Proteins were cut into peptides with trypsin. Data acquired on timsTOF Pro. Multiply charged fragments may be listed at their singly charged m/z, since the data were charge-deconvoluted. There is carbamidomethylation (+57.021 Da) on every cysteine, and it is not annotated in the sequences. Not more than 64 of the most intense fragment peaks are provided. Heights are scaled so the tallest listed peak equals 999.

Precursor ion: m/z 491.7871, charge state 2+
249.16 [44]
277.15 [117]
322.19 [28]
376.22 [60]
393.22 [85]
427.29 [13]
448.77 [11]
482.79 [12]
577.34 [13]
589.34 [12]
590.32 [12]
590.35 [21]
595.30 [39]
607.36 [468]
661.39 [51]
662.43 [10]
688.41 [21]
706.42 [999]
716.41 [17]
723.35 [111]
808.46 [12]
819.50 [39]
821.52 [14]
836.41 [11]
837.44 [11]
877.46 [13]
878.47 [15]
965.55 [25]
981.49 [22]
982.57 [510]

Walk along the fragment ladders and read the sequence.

The 2+ precursor ion, m/z 491.7871, has neutral mass 981.560 Da.

y series, read from the C-terminus, beginning at water plus a proton (19.018):
y2 322.19: +303.17 = maybe F + R; order not shown
y3 393.22: +71.03 = A
y? 607.36: +214.14 = maybe L/I + T; order not shown
y? 706.42: +99.06 = V
y? 819.50: +113.08 = L/I
Interval from the last y ion to the full peptide (MH+): 163.07 = Y

Take a proton (1.007) as the start and read the b series from the N-terminus:
b2 277.15: +276.14 = maybe L/I + Y; order not shown
b3 376.22: +99.07 = V
b? 590.35: +214.13 = maybe L/I + T; order not shown
b? 661.39: +71.04 = A
b? 808.46: +147.07 = F
The gap from the last b ion to the whole peptide (MH+, less water) is 156.10, which corresponds to R

These steps get as far as YLV[214.13 Da]AFR, leaving the gaps open. L = Leu or Ile.

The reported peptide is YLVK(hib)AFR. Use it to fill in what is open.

The gap of 214.13 is K(hib), calculated 214.132.
The whole peptide comes to 981.565 Da, against 981.560 measured.

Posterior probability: 0.90
Peak annotations: 322.19 (y2 +FR); 393.22 (y3 +A); 607.36 (y4 +K(hib)); 706.42 (y5 +V); 819.50 (y6 +L); 277.15 (b2 +YL); 376.22 (b3 +V); 590.35 (b4 +K(hib)); 661.39 (b5 +A); 808.46 (b6 +F); 589.34 (y4-H2O); 249.16 (a2); 982.57 (prec); 427.29 (LVK(hib) internal)